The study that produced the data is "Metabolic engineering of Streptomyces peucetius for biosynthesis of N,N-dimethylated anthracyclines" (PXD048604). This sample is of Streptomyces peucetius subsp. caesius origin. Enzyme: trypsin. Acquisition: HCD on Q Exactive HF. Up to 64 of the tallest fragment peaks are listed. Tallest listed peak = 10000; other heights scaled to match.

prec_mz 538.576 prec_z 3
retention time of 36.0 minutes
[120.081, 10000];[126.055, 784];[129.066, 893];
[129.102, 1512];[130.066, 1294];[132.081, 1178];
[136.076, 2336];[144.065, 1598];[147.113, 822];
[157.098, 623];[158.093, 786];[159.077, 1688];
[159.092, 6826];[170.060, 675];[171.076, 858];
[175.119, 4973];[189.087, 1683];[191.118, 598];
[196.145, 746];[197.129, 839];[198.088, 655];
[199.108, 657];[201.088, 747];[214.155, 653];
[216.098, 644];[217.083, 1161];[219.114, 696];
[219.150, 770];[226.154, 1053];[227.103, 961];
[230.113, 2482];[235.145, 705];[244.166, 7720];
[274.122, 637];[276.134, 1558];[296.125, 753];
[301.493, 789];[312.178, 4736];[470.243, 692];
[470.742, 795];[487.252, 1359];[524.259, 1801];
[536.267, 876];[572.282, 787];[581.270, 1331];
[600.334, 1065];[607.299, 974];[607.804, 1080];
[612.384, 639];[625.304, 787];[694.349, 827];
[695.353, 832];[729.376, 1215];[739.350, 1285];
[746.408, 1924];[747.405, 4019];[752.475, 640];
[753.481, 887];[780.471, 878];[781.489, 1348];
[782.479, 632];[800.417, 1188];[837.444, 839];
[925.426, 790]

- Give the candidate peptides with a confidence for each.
  DTWGGTAWNTPDHR (confidence 99%)

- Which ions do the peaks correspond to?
  y1+ 175.119
y2+ 312.178
y4+ 524.259
y5+ 625.304
y6+ 739.350
y7+ 925.426
b2+ 217.083
y1-NH3+ 158.093
y5-H2O+ 607.299
a2+ 189.087
int. GGT-H2O 198.088
int. GGT 216.098
int. GTA 230.113
W immonium 159.092
Probably mixed in: RQLTIPAHLAYGDR, charge 3, m/z 537.63; its peaks: y5+ 581.270, b5+ 612.384, y6+ 694.349, b7+ 780.471